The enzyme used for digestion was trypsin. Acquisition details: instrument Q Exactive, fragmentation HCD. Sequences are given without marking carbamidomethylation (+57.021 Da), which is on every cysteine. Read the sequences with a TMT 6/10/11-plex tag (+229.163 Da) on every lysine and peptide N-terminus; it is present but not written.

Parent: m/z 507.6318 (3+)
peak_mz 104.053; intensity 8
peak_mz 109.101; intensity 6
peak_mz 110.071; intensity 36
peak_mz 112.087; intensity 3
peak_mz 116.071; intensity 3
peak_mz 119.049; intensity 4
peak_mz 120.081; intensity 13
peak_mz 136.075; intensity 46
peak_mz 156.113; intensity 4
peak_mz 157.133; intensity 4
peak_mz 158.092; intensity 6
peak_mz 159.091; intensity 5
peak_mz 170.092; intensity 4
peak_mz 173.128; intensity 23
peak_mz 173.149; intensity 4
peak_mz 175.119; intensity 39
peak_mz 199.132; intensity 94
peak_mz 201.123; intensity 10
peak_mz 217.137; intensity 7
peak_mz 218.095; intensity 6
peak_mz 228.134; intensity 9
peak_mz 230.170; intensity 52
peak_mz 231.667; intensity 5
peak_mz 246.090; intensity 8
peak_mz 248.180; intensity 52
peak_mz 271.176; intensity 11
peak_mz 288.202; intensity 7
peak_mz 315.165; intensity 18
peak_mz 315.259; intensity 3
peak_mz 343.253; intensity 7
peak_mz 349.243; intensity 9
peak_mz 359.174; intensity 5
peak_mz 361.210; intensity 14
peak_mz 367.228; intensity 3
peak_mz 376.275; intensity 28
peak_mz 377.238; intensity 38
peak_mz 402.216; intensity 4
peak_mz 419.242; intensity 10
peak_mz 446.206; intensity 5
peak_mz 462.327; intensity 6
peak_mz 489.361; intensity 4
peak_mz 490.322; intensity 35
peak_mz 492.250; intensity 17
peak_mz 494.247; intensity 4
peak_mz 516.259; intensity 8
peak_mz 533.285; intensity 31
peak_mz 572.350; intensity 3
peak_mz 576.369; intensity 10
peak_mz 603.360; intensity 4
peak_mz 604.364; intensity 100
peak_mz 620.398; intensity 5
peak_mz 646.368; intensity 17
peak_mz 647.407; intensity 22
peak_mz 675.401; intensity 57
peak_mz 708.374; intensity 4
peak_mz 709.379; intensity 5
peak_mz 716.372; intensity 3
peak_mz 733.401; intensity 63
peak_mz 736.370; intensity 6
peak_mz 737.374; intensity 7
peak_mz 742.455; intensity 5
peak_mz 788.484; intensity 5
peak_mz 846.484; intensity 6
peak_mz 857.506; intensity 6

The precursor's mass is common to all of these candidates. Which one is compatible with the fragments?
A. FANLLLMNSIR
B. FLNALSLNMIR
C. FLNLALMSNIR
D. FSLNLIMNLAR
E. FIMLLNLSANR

FLNALSLNMIR, labeled B.

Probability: 99%
Interpreted peaks:
  104.05 immonium M
  112.09 immonium R-NH3
  120.08 immonium F
  158.09 y1-NH3
  173.13 int. LS-CO
  175.12 y1
  201.12 int. LS
  218.10 int. NM-CO
  228.13 int. LN
  230.17 whole tag
  246.09 int. NM
  271.18 y2-NH3
  288.20 y2
  315.17 int. SLN
  349.24 a1
  359.17 int. LNM
  377.24 b1
  402.22 y3-NH3
  419.24 y3
  446.21 int. SLNM
  462.33 a2
  490.32 b2
  516.26 y4-NH3
  533.29 y4
  576.37 a3
  604.36 b3
  646.37 y5
  647.41 a4
  675.40 b4
  716.37 y6-NH3
  733.40 y6
  788.48 b5
  846.48 y7
  857.51 b6-H2O